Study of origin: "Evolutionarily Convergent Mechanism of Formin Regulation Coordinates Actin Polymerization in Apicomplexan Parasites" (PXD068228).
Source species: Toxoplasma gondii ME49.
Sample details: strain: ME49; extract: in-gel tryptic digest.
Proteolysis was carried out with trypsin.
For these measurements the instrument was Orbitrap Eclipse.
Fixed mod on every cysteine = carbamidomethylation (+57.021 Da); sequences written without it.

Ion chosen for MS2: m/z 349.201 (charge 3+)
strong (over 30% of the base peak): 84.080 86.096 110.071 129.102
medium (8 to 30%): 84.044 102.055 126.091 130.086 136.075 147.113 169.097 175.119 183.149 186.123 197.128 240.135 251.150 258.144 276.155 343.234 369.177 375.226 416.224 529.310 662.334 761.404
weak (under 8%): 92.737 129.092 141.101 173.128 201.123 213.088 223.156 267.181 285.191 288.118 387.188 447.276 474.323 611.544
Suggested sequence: VGKVDATVEK, very likely, 90%
Molecular formula: C45H80N12O16
Theoretical neutral mass: 1044.5815 Da
Intensity explained: 54%
Cleavages seen: 5 of 9
Neutral mass: 1044.581 Da
Identified fragments: 147.113: y1 | 276.155: y2 | 375.226: y3 | 662.334: y6 | 761.404: y7 | 285.191: b3 | 130.086: y1-NH3 | 258.144: y2-H2O | 267.181: b3-H2O | 129.102: a2 | 288.118: internal DAT | 387.188: internal VDAT | 84.044: Imm-E-H2O | 84.080: Imm-K-NH3 | 102.055: Imm-E